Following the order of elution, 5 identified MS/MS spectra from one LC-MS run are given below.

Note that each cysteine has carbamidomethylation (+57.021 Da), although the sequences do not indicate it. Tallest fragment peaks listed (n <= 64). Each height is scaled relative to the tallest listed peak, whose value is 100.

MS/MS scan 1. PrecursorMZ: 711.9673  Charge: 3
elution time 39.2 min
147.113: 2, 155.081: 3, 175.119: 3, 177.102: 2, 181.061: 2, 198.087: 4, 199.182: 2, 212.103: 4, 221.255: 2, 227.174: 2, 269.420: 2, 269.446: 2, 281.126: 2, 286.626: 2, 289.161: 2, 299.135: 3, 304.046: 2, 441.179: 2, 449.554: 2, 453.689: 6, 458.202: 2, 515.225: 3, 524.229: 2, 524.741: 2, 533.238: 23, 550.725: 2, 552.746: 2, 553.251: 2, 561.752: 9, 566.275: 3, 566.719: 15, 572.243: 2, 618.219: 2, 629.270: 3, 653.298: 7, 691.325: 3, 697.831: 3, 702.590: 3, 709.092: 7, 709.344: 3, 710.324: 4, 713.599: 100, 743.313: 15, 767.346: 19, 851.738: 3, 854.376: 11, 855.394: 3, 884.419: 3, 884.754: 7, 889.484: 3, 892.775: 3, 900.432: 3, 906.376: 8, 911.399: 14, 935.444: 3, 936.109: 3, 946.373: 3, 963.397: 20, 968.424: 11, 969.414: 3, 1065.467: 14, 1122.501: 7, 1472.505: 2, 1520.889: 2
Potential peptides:
1) (+42.01)-M(+15.99)GGPYGGGNYGPGGSGGSGGYGGR, fairly high, 90%
Organism: Homo sapiens
Precursor neutral mass: 2132.880 Da
Fragment assignments: y1 = 175.12, int. GGP = 212.10, y3 = 289.16, int. PGGS = 299.14, y13-H2O 2+ = 524.23, y13 2+ = 533.24, y14-H2O 2+ = 552.75, y14-H2O 2+ M+1 = 553.25, y14 2+ = 561.75, y6 = 566.28, y7 = 653.30, y8 = 710.32, y9 = 767.35, y10 = 854.38, y11 = 911.40, y12 = 968.42, y13 = 1065.47, y14 = 1122.50

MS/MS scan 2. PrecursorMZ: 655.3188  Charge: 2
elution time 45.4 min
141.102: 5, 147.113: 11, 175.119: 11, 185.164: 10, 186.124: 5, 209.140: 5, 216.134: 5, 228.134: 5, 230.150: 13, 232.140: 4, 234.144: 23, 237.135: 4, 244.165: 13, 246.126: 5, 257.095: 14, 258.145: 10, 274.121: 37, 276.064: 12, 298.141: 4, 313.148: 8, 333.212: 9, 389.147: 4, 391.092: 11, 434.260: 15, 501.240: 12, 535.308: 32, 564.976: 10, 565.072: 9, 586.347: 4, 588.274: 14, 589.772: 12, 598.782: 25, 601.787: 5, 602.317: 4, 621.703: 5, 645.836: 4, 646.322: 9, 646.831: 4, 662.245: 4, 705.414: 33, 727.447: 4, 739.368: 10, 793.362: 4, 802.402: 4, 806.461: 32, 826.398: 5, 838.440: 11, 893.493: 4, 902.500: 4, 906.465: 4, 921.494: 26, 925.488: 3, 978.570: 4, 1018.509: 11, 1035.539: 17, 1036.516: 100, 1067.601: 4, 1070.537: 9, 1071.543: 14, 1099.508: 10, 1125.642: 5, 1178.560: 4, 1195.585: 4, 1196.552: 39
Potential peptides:
1) ICDN(+0.98)TGITTVSK, high, 99%
Organism: Homo sapiens
Precursor neutral mass: 1308.623 Da
Fragment assignments: y1 = 147.11, y2-H2O = 216.13, y2 = 234.14, a2 = 246.13, b2 = 274.12, int. CD = 276.06, y3 = 333.21, b3 = 389.15, int. CDN(+0.98) = 391.09, y4 = 434.26, y5 = 535.31, y11-H2O 2+ = 589.77, y11 2+ = 598.78, b6 = 662.25, y7 = 705.41, y8 = 806.46, y9 = 921.49, y10-H2O = 1018.51, y10 = 1036.52, y11 = 1196.55

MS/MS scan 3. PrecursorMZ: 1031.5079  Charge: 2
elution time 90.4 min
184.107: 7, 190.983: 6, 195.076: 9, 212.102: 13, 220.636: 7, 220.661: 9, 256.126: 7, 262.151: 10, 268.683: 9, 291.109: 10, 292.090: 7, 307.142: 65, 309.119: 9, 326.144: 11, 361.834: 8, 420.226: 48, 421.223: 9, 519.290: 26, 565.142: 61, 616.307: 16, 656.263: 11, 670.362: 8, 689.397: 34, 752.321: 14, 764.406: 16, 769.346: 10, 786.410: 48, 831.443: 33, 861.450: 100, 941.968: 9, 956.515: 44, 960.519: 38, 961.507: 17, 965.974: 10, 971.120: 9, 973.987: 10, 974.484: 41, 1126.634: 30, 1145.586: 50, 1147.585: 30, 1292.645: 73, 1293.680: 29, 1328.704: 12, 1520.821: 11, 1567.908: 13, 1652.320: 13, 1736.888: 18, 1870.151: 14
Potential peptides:
1) NPNTNDLFNAVGDGIVLCK selected as M+1, fairly high, 90%
Organism: Homo sapiens
Precursor neutral mass: 2061.001 Da (M+1 peak)
Fragment assignments: a2 = 184.11, b2-NH3 = 195.08, b2 = 212.10, y2 = 307.14, b3-NH3 = 309.12, b3 = 326.14, y3 = 420.23, y4 = 519.29, b6 = 656.26, y6 = 689.40, b7-NH3 = 752.32, b7 = 769.35, y7-H2O = 786.41, y8 = 861.45, y9 = 960.52, y18 2+ = 973.99, y18 2+ M+1 = 974.48, y11 = 1145.59, y12 = 1292.65, b17-H2O = 1736.89

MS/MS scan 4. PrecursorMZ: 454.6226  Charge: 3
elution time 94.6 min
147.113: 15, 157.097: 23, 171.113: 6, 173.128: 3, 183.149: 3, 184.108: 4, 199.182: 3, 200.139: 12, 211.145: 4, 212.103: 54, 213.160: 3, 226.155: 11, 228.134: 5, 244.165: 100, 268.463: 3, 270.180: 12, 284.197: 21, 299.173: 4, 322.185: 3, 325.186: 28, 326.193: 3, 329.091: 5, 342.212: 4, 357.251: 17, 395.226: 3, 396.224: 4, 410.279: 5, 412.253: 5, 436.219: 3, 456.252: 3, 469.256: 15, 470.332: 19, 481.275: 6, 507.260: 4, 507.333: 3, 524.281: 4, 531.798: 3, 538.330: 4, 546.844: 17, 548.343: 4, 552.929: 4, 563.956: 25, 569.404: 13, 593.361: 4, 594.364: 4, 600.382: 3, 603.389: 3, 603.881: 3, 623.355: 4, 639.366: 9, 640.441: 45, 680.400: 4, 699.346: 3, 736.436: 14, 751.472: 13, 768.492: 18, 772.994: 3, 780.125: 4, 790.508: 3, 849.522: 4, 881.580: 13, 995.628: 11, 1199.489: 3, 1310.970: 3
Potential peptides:
1) GVLPNIQAVLLPK, high, 99%
Precursor neutral mass: 1360.846 Da
Fragment assignments: y1 = 147.11, b2 = 157.10, int. AV = 171.11, int. LP-CO = 183.15, int. PN-CO = 184.11, int. NI-CO = 200.14, int. LP = 211.15, int. PN = 212.10, int. VL = 213.16, y2-H2O = 226.16, int. NI = 228.13, y2 = 244.17, b3 = 270.18, int. AVL = 284.20, int. QAV = 299.17, int. LPN = 325.19, y3 = 357.25, int. IQAV = 412.25, y4 = 470.33, b5 = 481.28, int. PNIQA = 524.28, y10-NH3 2+ = 538.33, y10 2+ = 546.84, y5 = 569.40, b6 = 594.36, y11 2+ = 603.39, int. PNIQAV = 623.36, y6 = 640.44, y7-NH3 = 751.47, y7 = 768.49, y8 = 881.58, y9 = 995.63

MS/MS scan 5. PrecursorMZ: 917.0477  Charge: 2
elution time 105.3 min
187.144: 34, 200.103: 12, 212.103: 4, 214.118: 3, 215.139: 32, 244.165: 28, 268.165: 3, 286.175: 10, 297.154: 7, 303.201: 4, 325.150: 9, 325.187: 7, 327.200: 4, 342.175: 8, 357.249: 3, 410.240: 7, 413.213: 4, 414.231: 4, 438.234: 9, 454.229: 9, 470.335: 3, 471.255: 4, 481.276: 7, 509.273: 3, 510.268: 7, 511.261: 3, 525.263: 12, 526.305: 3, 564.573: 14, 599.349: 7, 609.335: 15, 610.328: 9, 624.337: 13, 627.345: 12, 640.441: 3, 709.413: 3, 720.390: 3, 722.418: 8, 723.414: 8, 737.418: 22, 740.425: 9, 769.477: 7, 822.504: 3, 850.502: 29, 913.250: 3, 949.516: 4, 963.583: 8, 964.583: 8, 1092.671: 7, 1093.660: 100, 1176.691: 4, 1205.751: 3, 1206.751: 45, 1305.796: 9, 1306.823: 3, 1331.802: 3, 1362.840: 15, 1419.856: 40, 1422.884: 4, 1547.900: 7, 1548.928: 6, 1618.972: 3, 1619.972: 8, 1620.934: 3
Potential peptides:
1) TIAQGGVLPNIQ(+0.98)AVLLPK, fairly high, 95%
Precursor neutral mass: 1832.081 Da
Fragment assignments: a2 = 187.14, int. AQ = 200.10, int. PN = 212.10, int. GGV = 214.12, b2 = 215.14, y2 = 244.17, b3-H2O = 268.17, b3 = 286.18, int. LPN = 325.19, int. GGVL = 327.20, int. QGGV = 342.18, y3 = 357.25, b4 = 414.23, b5-NH3 = 454.23, y4 = 470.34, b5 = 471.26, b6-H2O = 510.27, b6-NH3 = 511.26, int. PNIQ(+0.98)A = 525.26, a7 = 599.35, b7-H2O = 609.34, b7-NH3 = 610.33, int. PNIQ(+0.98)AV = 624.34, b7 = 627.35, y6 = 640.44, b8-H2O = 722.42, b8-NH3 = 723.41, b8 = 740.43, y7 = 769.48, y10 = 1093.66, y11 = 1206.75, y12 = 1305.80, y13 = 1362.84, y14 = 1419.86, y15 = 1547.90, y16 = 1618.97

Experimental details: The sample analysed here came from Homo sapiens. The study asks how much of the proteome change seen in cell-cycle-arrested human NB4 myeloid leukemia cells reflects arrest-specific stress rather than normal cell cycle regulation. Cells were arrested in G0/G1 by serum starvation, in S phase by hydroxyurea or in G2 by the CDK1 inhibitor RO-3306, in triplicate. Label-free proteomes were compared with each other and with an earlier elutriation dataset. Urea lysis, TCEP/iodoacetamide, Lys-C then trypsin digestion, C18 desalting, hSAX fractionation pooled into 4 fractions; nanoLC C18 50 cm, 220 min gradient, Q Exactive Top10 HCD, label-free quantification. Recorded for this sample: strain: NB4; material: cells; medium: RPMI-1640; method: label-free nanoLC-MS/MS, Q Exactive, Top10 HCD. Fragmented by HCD.